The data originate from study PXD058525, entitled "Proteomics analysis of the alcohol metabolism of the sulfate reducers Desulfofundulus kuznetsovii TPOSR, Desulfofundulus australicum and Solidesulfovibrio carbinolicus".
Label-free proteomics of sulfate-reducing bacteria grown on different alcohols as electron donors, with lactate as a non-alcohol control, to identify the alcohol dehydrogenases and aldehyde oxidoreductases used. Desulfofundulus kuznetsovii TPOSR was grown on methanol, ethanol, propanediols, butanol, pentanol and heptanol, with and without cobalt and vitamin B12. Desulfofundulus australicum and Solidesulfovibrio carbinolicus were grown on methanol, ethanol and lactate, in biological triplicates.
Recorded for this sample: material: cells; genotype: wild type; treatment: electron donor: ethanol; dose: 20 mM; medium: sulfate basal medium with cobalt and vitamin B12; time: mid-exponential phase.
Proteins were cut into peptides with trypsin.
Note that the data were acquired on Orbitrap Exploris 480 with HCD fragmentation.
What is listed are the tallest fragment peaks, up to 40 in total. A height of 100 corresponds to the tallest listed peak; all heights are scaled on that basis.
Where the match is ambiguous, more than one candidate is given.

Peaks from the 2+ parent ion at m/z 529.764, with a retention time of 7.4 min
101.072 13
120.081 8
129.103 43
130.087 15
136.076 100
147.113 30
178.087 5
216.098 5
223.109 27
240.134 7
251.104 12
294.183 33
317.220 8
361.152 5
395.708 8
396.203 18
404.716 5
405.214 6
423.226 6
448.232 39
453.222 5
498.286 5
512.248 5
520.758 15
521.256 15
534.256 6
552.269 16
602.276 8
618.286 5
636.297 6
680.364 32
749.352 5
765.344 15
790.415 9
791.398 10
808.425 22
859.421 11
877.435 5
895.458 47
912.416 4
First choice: YSQKEEFK
P(correct): 0.99
Other possibilities: none
Theoretical neutral mass: 1057.5080 Da; Backbone bonds with an ion: 7 of 7; From protein: Response regulator (C3Y92_14665, A0A4P6I3E0); Protein positions: 68-75; Observed mass: 1057.513 Da; Residues whose order the peaks leave open: none
Fragment ions:
101.072 13 imm Q
120.081 8 imm F
129.103 43 y1-H2O
130.087 15 y1-NH3
136.076 100 imm Y
147.113 30 y1
178.087 5 unassigned
216.098 5 internal SQ
223.109 27 a2
240.134 7 unassigned
251.104 12 b2
294.183 33 y2
317.220 8 unassigned
361.152 5 b3-H2O
395.708 8 y6-H2O²⁺
396.203 18 y6-NH3²⁺
404.716 5 y6²⁺
405.214 6 y3-H2O
423.226 6 y3
448.232 39 y7²⁺
453.222 5 unassigned
498.286 5 unassigned
512.248 5 unassigned
520.758 15 p-H2O²⁺
521.256 15 p-NH3²⁺
534.256 6 y4-H2O
552.269 16 y4
602.276 8 unassigned
618.286 5 b5-H2O
636.297 6 b5
680.364 32 y5
749.352 5 unassigned
765.344 15 b6
790.415 9 y6-H2O
791.398 10 y6-NH3
808.425 22 y6
859.421 11 unassigned
877.435 5 unassigned
895.458 47 y7
912.416 4 b7